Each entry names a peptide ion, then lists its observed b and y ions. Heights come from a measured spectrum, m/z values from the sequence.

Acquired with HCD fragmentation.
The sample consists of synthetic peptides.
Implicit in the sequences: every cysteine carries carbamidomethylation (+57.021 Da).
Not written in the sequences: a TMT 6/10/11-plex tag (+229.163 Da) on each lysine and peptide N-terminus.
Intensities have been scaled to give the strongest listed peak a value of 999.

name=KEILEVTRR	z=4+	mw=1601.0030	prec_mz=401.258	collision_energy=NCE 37
(175.119 819) "y1"
(216.638 40) "y3++"
(266.172 390) "y4++"
(294.218 110) "b1++"
(330.693 40) "y5++"
(358.739 999) "b2++"
(387.235 90) "y6++"
(432.268 60) "y3"
(443.777 100) "y7++"
(471.823 370) "b4++"
(476.638 90) "b8+++"
(508.298 80) "y8++"
(531.336 90) "y4"
(536.344 360) "b5++"
(585.879 50) "b6++"
(660.379 110) "y5"
(716.471 50) "b2"
(773.463 60) "y6"
(1071.681 30) "b5"
//

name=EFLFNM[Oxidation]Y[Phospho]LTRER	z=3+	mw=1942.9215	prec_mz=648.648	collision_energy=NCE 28
(175.119 999) "y1"
(230.635 230) "y3++"
(281.159 639) "y4++"
(304.162 300) "y2"
(337.701 619) "y5++"
(359.213 160) "b1"
(459.216 150) "y6++"
(460.263 60) "y3"
(506.281 220) "b2"
(532.733 120) "y7++"
(561.310 140) "y4"
(589.755 250) "y8++"
(619.365 639) "b3"
(663.289 170) "y9++"
(674.394 80) "y5"
(766.434 330) "b4"
(793.365 120) "y11++"
(820.891 150) "b10++"
(880.477 200) "b5"
(885.412 410) "b11++"
(917.424 110) "y6"
(1270.542 50) "b7"
//

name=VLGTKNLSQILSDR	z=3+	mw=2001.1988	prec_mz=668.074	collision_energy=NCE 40
(175.119 999) "y1"
(290.146 50) "y2"
(329.239 450) "b1"
(377.178 80) "y3"
(442.323 120) "b2"
(479.328 90) "b5++"
(490.262 60) "y4"
(499.344 50) "b3"
(536.350 180) "b6++"
(592.892 70) "b7++"
(600.392 30) "b4"
(603.346 40) "y5"
(636.408 110) "b8++"
(700.437 200) "b9++"
(701.914 20) "y10++"
(731.405 30) "y6"
(752.438 20) "y11++"
(756.979 60) "b10++"
(780.949 60) "y12++"
(813.521 20) "b11++"
(818.437 60) "y7"
(837.491 110) "y13++"
(914.551 80) "b13++"
(931.521 30) "y8"
(1045.564 30) "y9"
//